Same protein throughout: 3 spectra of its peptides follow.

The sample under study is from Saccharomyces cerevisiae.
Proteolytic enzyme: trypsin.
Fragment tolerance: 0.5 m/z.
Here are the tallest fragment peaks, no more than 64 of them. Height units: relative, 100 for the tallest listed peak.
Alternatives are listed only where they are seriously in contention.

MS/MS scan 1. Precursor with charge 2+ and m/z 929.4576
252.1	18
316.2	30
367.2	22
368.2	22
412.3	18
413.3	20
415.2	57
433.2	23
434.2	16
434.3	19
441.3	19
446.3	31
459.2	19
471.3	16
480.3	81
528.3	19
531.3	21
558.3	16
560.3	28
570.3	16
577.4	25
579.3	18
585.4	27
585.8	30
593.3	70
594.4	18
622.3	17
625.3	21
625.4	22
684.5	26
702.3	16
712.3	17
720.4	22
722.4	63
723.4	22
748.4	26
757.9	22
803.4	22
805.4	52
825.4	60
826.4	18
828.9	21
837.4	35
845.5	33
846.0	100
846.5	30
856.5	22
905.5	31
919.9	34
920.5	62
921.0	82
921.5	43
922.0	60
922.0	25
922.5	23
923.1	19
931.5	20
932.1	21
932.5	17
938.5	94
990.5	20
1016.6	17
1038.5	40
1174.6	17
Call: HNDIIEVVLNNYDSGR
Confidence: confident
Marked peaks:
252.1	18	b2
316.2	30	?
367.2	22	b3
368.2	22	?
412.3	18	?
413.3	20	?
415.2	57	?
433.2	23	?
434.2	16	?
434.3	19	y4
441.3	19	?
446.3	31	?
459.2	19	?
471.3	16	?
480.3	81	b4
528.3	19	?
531.3	21	?
558.3	16	?
560.3	28	?
570.3	16	?
577.4	25	?
579.3	18	y5-H2O
585.4	27	?
585.8	30	?
593.3	70	b5
594.4	18	b5 isotope
622.3	17	?
625.3	21	?
625.4	22	?
684.5	26	?
702.3	16	?
712.3	17	?
720.4	22	?
722.4	63	b6
723.4	22	b6 isotope
748.4	26	?
757.9	22	?
803.4	22	b7-H2O
805.4	52	?
825.4	60	y7
826.4	18	y7 isotope
828.9	21	?
837.4	35	?
845.5	33	?
846.0	100	?
846.5	30	?
856.5	22	?
905.5	31	?
919.9	34	?
920.5	62	?
921.0	82	?
921.5	43	?
922.0	60	?
922.0	25	?
922.5	23	?
923.1	19	?
931.5	20	?
932.1	21	?
932.5	17	?
938.5	94	y8
990.5	20	?
1016.6	17	b9-NH3
1038.5	40	?
1174.6	17	?

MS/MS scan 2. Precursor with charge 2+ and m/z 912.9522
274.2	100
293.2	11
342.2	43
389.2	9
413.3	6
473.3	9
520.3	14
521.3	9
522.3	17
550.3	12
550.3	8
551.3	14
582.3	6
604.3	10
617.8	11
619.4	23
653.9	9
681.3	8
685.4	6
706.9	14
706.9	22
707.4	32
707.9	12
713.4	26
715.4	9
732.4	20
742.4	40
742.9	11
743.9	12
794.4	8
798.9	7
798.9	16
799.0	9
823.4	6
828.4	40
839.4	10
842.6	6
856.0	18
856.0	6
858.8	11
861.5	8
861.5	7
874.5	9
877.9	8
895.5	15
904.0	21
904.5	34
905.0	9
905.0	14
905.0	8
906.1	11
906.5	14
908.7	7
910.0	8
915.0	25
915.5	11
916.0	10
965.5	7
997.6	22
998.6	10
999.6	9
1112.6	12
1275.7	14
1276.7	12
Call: DLLAHYDHQIVMDVR
Confidence: confident
Marked peaks:
274.2	100	y2
293.2	11	?
342.2	43	b3
389.2	9	y3
413.3	6	b4
473.3	9	?
520.3	14	y4
521.3	9	?
522.3	17	a5
550.3	12	b5
550.3	8	?
551.3	14	?
582.3	6	?
604.3	10	?
617.8	11	?
619.4	23	y5
653.9	9	?
681.3	8	?
685.4	6	a6
706.9	14	?
706.9	22	y11++
707.4	32	?
707.9	12	?
713.4	26	b6
715.4	9	y6-NH3
732.4	20	y6
742.4	40	y12++
742.9	11	?
743.9	12	?
794.4	8	?
798.9	7	?
798.9	16	y13++
799.0	9	?
823.4	6	?
828.4	40	b7
839.4	10	?
842.6	6	y7-H2O
856.0	18	?
856.0	6	?
858.8	11	?
861.5	8	?
861.5	7	?
874.5	9	?
877.9	8	?
895.5	15	?
904.0	21	parent-H2O++
904.5	34	?
905.0	9	?
905.0	14	?
905.0	8	?
906.1	11	?
906.5	14	?
908.7	7	?
910.0	8	?
915.0	25	?
915.5	11	?
916.0	10	?
965.5	7	b8
997.6	22	y8
998.6	10	y8 isotope
999.6	9	?
1112.6	12	y9
1275.7	14	y10
1276.7	12	y10 isotope

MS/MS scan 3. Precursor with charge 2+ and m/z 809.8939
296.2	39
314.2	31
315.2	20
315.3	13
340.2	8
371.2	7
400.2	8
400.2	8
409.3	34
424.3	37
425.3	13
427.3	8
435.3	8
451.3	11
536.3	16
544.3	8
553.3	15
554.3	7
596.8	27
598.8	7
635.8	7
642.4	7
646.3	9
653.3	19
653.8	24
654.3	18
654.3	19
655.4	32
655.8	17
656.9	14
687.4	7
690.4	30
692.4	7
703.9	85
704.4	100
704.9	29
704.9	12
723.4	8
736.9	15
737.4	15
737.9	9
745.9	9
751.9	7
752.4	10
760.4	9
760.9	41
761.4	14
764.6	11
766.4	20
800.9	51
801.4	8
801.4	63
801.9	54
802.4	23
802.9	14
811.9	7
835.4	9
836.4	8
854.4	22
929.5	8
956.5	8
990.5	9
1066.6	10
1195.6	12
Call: VITLSDHYHENYK
Confidence: confident
Marked peaks:
296.2	39	b3-H2O
314.2	31	b3
315.2	20	?
315.3	13	?
340.2	8	?
371.2	7	?
400.2	8	?
400.2	8	?
409.3	34	b4-H2O
424.3	37	y3
425.3	13	y3 isotope
427.3	8	b4
435.3	8	?
451.3	11	?
536.3	16	y4-NH3
544.3	8	?
553.3	15	y4
554.3	7	y4 isotope
596.8	27	y9++
598.8	7	?
635.8	7	?
642.4	7	?
646.3	9	?
653.3	19	y10++
653.8	24	?
654.3	18	?
654.3	19	?
655.4	32	b11++
655.8	17	?
656.9	14	?
687.4	7	?
690.4	30	y5
692.4	7	?
703.9	85	y11++
704.4	100	?
704.9	29	?
704.9	12	?
723.4	8	?
736.9	15	b12++
737.4	15	?
737.9	9	?
745.9	9	?
751.9	7	?
752.4	10	?
760.4	9	y12++
760.9	41	?
761.4	14	?
764.6	11	?
766.4	20	b7
800.9	51	parent-H2O++
801.4	8	?
801.4	63	?
801.9	54	?
802.4	23	?
802.9	14	?
811.9	7	?
835.4	9	y6-H2O
836.4	8	?
854.4	22	?
929.5	8	b8
956.5	8	?
990.5	9	y7
1066.6	10	b9
1195.6	12	b10

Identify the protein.
Iron transport multicopper oxidase FET5 (FET5, P43561).

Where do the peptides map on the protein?
VITLSDHYHENYK (159-171), DLLAHYDHQIVMDVR (335-349), HNDIIEVVLNNYDSGR (402-417).

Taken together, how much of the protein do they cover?
Coverage = 44/622 residues = 7%.